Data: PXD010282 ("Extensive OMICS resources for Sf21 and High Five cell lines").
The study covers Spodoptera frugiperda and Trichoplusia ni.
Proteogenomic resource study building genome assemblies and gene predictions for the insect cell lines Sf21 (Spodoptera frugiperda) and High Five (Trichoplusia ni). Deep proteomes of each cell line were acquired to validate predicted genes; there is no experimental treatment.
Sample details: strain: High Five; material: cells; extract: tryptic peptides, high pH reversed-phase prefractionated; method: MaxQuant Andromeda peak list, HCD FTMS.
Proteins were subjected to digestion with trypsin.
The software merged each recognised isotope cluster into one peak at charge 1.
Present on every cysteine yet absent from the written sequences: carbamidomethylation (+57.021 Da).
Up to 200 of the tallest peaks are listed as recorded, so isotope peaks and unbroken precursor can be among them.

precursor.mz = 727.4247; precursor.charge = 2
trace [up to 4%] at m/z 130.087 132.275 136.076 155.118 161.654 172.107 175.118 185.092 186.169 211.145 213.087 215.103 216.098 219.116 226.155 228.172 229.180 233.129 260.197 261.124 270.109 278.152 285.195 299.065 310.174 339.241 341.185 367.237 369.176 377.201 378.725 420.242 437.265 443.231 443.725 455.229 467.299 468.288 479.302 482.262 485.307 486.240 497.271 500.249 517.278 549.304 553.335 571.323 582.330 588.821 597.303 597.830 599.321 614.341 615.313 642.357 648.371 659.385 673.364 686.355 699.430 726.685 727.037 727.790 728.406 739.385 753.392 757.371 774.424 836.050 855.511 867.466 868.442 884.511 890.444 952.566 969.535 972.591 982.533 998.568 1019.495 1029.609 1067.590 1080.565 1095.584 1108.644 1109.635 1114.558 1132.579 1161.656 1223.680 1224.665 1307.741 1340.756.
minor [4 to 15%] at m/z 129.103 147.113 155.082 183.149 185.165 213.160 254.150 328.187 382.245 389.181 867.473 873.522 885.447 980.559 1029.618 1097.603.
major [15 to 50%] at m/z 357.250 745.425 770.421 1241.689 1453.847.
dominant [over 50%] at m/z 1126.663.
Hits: {"LVDPGVKPYQPIK": "99%"}
Modifications: none | Elemental formula: C69H112N16O18 | Precursor error: +0.5 ppm | Explained intensity: 80% | Bonds covered: 12 of 12 | Measured neutral mass: 1452.835 Da | Order not shown by the fragments: none
Fragment assignments:
1126.663 y10
745.425 y6
1453.847 prec
1241.689 y11
357.250 y3
873.522 y7
185.165 a2
1097.603 b10
328.187 b3
254.150 internal PGV
213.160 b2
147.113 y1
389.181 internal PYQ
382.245 internal PGVK
129.103 y1-H2O
183.149 internal PI-CO
155.082 internal PG
270.109 internal DPG
972.591 y8
517.278 internal KPYQ
1029.609 y9
1340.756 y12
369.176 internal VDPG
482.262 b5
130.087 y1-NH3
211.145 internal PI
1223.680 y11-H2O
226.155 internal KP
642.357 internal PGVKPY
260.197 y2
467.299 y4-H2O
599.321 internal PYQPI
1307.741 b12
648.371 y5
228.172 internal VK
213.087 internal DP
261.124 internal PY
185.092 internal DP-CO
186.169 a2 isotope
485.307 y4
437.265 y7^2
233.129 internal PY-CO
215.103 internal VD
136.076 immonium Y
1224.665 y11-NH3
479.302 internal PGVKP
969.535 b9
285.195 internal GVK
339.241 y3-H2O
597.830 b11^2
1080.565 b10-NH3
310.174 b3-H2O
549.304 b10^2
588.821 b11-H2O^2